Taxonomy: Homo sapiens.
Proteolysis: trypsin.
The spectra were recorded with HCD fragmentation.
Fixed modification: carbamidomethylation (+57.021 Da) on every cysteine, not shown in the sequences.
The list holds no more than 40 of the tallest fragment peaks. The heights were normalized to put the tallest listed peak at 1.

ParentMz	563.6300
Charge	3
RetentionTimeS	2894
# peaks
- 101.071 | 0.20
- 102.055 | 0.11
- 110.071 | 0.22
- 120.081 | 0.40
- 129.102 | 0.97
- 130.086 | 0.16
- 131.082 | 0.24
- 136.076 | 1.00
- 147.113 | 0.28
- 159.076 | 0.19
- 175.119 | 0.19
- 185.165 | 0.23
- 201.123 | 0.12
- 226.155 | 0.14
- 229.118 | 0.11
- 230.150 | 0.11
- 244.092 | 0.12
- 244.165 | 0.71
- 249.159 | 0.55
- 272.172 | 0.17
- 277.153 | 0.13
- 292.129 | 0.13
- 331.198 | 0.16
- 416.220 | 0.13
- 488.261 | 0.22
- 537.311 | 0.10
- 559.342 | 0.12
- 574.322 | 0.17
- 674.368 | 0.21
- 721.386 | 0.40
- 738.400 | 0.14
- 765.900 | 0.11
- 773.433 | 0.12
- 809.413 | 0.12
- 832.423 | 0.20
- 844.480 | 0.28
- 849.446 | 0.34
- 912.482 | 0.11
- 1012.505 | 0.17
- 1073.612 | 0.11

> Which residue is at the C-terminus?
The residue is lysine (K).

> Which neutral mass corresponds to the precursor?
Evaluating 3 × (m/z − 1.00728) gives 1687.868 Da.

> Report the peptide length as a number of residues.
Peptide length = 16 residues.

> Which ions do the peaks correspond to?
102.055 = imm(E), 129.102 = y1-H2O, 130.086 = y1-NH3, 131.082 = a2, 147.113 = y1, 159.076 = b2, 226.155 = y2-H2O, 244.165 = y2, 537.311 = y10++, 559.342 = y5, 674.368 = y6, 765.900 = y14++, 773.433 = y7, 809.413 = y15++, 844.480 = y8, 1073.612 = y10

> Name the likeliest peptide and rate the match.
ASNEDVTKAVDITTPK (prob. 99%)

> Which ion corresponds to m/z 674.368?
The ion y6 gives the peak at m/z 674.368; it corresponds to the last 6 residues (DITTPK), charge 1+.

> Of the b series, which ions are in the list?
b2.

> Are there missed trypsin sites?
1: after K8.